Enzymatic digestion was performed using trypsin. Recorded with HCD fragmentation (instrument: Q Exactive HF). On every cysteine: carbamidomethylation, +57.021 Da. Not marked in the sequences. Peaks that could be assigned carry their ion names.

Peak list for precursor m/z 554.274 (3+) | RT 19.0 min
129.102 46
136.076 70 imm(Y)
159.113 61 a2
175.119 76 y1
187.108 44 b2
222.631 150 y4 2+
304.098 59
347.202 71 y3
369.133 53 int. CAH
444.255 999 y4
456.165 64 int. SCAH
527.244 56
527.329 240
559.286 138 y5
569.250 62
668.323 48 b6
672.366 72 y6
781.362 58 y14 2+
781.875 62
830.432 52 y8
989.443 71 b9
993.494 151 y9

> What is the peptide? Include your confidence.
VSCAHIYSALDPTAR (prob. 99%)

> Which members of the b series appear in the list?
b2, b6 and b9.

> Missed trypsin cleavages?
No.